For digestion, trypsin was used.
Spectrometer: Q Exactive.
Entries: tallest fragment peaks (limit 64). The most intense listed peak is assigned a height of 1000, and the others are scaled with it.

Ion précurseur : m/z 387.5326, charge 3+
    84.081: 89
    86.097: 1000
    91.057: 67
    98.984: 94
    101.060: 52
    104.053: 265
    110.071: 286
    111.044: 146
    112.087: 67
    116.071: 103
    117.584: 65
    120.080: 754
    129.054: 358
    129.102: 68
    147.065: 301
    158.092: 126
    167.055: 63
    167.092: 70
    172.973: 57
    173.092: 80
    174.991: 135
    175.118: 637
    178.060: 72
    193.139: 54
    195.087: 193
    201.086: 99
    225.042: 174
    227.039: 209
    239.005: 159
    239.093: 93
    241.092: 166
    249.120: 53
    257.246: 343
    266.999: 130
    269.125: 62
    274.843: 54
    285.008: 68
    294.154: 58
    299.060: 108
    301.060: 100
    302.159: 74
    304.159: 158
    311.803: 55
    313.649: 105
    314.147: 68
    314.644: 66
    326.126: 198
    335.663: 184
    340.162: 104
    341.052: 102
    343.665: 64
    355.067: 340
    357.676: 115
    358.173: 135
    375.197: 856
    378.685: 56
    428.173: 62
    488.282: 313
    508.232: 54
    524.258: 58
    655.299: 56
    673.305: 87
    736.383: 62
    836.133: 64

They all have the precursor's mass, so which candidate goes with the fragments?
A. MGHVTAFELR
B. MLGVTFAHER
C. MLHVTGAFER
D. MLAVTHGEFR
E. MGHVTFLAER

Choice E, MGHVTFLAER.

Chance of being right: 99%
Peak labels: y1 at 175.118, y2 at 304.159, y3 at 375.197, y4 at 488.282, b3 at 326.126, b6 at 673.305, y1-NH3 at 158.092, y3-NH3 at 358.173, b5-H2O at 508.232, b6-H2O at 655.299, int GH-CO at 167.092, int AE-CO at 173.092, int GH at 195.087, int AE at 201.086, int TF at 249.120, int GHV at 294.154, immonium L/I at 86.097, immonium M at 104.053, immonium H at 110.071, immonium R-NH3 at 112.087, immonium F at 120.080